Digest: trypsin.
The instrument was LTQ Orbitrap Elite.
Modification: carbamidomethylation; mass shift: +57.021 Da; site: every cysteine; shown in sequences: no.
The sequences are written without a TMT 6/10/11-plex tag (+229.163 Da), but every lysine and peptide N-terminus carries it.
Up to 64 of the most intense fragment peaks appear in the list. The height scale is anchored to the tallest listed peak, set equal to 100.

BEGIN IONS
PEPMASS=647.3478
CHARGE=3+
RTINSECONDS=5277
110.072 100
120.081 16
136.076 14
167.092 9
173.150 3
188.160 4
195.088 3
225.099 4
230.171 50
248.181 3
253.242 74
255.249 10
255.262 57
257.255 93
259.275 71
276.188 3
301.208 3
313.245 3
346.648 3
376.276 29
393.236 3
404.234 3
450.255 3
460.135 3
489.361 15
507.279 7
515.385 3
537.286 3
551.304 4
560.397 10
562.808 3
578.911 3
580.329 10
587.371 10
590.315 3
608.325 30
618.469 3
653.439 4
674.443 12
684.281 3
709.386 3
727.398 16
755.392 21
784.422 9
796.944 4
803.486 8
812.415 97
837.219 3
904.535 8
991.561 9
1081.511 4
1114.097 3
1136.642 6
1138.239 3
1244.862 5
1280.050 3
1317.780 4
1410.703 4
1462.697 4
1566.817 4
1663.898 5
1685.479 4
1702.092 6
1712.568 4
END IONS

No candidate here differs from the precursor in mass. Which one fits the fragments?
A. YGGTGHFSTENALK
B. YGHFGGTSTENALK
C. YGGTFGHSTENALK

Best fit: C
Tally of matched b and y ions: 11 for A, 9 for B and 13 for C.

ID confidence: secure
Marked peaks: 376.276 y1+ +K; 489.361 y2+ +L; 560.397 y3+ +A; 674.443 y4+ +N; 803.486 y5+ +E; 904.535 y6+ +T; 991.561 y7+ +S; 393.236 b1+ +Y; 450.255 b2+ +G; 507.279 b3+ +G; 608.325 b4+ +T; 755.392 b5+ +F; 812.415 b6+ +G; 590.315 b4-H2O+; 580.329 a4+; 727.398 a5+; 784.422 a6+; 167.092 internal GH-CO; 195.088 internal GH; 225.099 internal HS; 110.072 immonium H; 120.081 immonium F; 136.076 immonium Y; 230.171 tag ion